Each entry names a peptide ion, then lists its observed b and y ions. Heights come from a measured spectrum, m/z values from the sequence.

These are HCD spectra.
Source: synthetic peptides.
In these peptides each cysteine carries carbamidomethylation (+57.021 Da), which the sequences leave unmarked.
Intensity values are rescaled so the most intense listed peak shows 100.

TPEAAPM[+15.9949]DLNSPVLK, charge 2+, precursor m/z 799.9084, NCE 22
147.113 3 y1
199.108 7 b2
260.197 3 y2
328.150 10 b3
399.187 20 b4
456.318 7 y4
470.225 63 b5
565.300 20 y10 2+
600.818 3 y11 2+
700.858 7 y13 2+
749.385 17 y14 2+
770.477 3 y7
1129.592 100 y10
1143.499 3 b11
1200.629 20 y11
1271.666 10 y12
1339.620 3 b13
1400.709 3 y13
1452.704 3 b14

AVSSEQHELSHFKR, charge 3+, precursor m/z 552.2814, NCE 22
171.113 16 b2
258.145 2 b3
527.283 1 y8 2+
591.312 2 y9 2+
655.834 3 y10 2+
699.350 8 y11 2+
740.863 1 b13 2+
742.866 100 y12 2+
792.400 2 y13 2+

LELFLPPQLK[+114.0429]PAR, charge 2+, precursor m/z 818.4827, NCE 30
175.119 1 y1
243.134 11 b2
343.209 4 y3
356.218 16 b3
462.275 3 y7 2+
503.286 18 b4
510.801 42 y8 2+
567.343 4 y9 2+
616.370 4 b5
698.431 1 y5
923.542 9 y7
1020.595 100 y8
1133.679 9 y9
1280.747 3 y10

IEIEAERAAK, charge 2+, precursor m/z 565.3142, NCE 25
147.113 16 y1
218.150 5 y2
243.134 95 b2
289.187 3 y3
356.218 14 b3
387.709 2 y7 2+
444.251 100 y8 2+
445.288 11 y4
456.743 5 b8 2+
485.261 7 b4
492.261 3 b9 2+
508.772 42 y9 2+
574.331 13 y5
645.368 34 y6
685.340 3 b6
774.410 52 y7
841.441 2 b7
887.495 75 y8
912.479 6 b8
983.516 21 b9
1016.537 13 y9